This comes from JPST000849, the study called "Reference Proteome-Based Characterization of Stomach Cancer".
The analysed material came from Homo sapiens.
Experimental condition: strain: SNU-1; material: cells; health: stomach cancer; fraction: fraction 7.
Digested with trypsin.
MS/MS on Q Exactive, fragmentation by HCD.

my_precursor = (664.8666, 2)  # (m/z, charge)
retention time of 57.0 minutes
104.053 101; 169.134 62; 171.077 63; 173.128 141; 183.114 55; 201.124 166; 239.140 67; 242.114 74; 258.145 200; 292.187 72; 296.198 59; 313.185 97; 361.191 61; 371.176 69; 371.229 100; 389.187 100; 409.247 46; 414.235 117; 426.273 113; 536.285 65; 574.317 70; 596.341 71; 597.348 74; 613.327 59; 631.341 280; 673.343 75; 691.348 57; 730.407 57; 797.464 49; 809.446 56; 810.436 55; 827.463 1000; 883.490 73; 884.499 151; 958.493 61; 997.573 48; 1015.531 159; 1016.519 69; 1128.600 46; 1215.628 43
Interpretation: ISLGMPVGPNAHK[+8.0142]
Certainty: 99%
PTMs: a heavy SILAC label on K13; Mass error: +1.8 ppm; Intensity explained: 67%; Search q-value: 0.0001; Source protein: Splicing factor 3B subunit 2 (SF3B2, Q13435); Protein's organism: Homo sapiens
Ions assigned:
292.187 → y2 +HK[+8.0142]
574.317 → y5 +PNA
631.341 → y6 +G
730.407 → y7 +V
827.463 → y8 +P
414.235 → y8++
958.493 → y9 +M
1015.531 → y10 +G
1128.600 → y11 +L
1215.628 → y12 +S
201.124 → b2 +IS
371.229 → b4 +LG
810.436 → y8-NH3
183.114 → b2-H2O
296.198 → b3-H2O
173.128 → a2
258.145 → int. SLG
389.187 → int. SLGM
536.285 → int. PVGPNA
104.053 → imm M